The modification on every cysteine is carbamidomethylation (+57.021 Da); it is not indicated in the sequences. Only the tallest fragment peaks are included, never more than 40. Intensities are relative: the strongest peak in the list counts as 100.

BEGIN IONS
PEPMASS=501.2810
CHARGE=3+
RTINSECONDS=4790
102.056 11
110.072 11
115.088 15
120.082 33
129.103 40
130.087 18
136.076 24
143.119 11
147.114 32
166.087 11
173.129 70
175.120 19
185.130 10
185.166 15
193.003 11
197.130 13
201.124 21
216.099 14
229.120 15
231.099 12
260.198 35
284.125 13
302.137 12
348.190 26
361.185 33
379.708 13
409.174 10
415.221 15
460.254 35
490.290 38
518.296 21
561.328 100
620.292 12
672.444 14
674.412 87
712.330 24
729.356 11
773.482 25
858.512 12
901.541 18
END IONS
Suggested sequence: LDSQ(+0.98)RGAVIATELK
Reliability: very likely, 95%
PTMs: deamidation on Q4
Bond coverage: 8 of 13
Protein: Eukaryotic translation initiation factor 3 subunit D (EIF3D, O15371)
Order not fixed by the main ion series: L1-D2, S3-R5, G6-A7, T11-E12
Annotated peaks:
imm E: 102.056
y1-H2O+: 129.103
y1-NH3+: 130.087
y1+: 147.114
int. IA: 185.130
a2+: 201.124
b2+: 229.120
int. TE: 231.099
y2+: 260.198
int. ATE-H2O: 284.125
int. ATE: 302.137
int. IATE: 415.221
y4+: 490.290
y5+: 561.328
y6+: 674.412
b7-NH3+: 712.330
b7+: 729.356
y7+: 773.482
y9+: 901.541

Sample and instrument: The specimen is from Homo sapiens. Digestion was done with trypsin. The peptide ions were fragmented by HCD.